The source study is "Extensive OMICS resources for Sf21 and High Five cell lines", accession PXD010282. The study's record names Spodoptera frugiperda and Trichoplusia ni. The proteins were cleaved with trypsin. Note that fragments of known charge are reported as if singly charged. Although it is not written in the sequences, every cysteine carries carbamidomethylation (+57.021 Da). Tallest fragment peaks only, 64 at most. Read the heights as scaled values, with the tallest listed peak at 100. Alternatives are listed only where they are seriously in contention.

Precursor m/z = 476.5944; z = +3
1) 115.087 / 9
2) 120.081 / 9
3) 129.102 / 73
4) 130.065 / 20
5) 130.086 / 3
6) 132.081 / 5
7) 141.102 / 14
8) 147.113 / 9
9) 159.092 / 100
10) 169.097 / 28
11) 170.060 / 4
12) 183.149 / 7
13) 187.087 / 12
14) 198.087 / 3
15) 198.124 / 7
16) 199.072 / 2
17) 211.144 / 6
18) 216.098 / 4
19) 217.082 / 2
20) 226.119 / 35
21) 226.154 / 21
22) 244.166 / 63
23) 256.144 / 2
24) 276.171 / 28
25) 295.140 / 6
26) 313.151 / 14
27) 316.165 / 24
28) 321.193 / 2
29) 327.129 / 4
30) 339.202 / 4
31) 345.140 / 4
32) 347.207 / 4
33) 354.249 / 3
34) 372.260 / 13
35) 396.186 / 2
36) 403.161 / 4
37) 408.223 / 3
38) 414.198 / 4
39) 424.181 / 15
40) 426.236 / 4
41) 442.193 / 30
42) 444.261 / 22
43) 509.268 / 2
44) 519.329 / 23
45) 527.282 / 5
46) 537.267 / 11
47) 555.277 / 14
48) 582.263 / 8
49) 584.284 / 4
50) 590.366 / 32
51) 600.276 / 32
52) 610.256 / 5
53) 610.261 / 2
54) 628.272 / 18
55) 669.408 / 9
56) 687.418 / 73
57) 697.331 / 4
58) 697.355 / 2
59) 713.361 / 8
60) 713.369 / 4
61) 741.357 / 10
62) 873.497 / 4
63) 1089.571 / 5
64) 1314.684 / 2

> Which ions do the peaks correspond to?
147.113  y1 +K
244.166  y2 +P
372.260  y3 +K
519.329  y4 +F
590.366  y5 +A
687.418  y6 +P
873.497  y7 +W
1089.571  y9 +SE
1314.684  y11 +PQ
211.144  b2 +IP
339.202  b3 +Q
426.236  b4 +S
555.277  b5 +E
741.357  b6 +W
129.102  y1-H2O
130.086  y1-NH3
226.154  y2-H2O
354.249  y3-H2O
321.193  b3-H2O
408.223  b4-H2O
537.267  b5-H2O
183.149  a2
527.282  a5
713.361  a6
141.102  int(PA-CO)
169.097  int(PA)
198.087  int(QS-H2O)
198.124  int(PQ-CO)
199.072  int(SE-H2O)
216.098  int(QS)
217.082  int(SE)
226.119  int(PQ)
276.171  int(FK)
295.140  int(PQS-H2O)
313.151  int(PQS)
316.165  int(PAF)
327.129  int(QSE-H2O)
345.140  int(QSE)
347.207  int(AFK)
403.161  int(SEW)
442.193  int(PQSE)
444.261  int(PAFK)
628.272  int(PQSEW)
120.081  Imm-F
159.092  Imm-W

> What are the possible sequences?
IPQSEWPAFKPK
Posterior probability: 99%

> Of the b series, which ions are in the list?
b2, b3, b4, b5 and b6.

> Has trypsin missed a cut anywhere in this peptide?
No missed cleavages.

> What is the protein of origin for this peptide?
glutathione transferase (LOC118272015, A0A9R0EM50, Spodoptera frugiperda), residues 34 to 45 (other genes whose proteins hold it: 1).